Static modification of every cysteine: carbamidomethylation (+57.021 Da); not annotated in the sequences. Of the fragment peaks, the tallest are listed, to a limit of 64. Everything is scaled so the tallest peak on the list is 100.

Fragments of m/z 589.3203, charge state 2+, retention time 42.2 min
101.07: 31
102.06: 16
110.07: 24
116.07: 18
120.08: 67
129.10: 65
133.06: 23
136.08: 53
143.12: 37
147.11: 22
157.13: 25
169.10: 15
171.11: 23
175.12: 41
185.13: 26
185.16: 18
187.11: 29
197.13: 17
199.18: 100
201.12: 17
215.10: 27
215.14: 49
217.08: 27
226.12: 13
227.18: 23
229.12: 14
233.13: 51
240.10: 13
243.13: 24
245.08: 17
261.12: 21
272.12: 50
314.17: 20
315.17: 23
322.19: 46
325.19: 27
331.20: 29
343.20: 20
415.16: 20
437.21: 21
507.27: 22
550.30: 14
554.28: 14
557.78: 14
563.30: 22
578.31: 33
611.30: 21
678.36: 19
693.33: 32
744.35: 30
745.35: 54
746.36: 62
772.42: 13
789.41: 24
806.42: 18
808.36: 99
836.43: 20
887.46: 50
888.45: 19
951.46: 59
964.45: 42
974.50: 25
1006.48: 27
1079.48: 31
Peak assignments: 101.07 (immonium Q), 175.12 (y1), 199.18 (a2), 227.18 (b2), 563.30 (y4), 836.43 (y7), 887.46 (y8-CH4SO), 951.46 (y8)
Leading candidate: LLDSSVQM[Oxidation]IR - fairly confident, 90%
Modified residues: oxidation on M8
Molecular formula: C49H88N14O17S
Calculated monoisotopic mass: 1176.6173 Da
Intensity explained: 18%
Bond coverage: 4 of 9
Observed mass: 1176.626 Da
Order taken from the database: S4-V6, Q7-I9

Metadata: For digestion, trypsin was used. Recorded with HCD fragmentation (instrument: Q Exactive).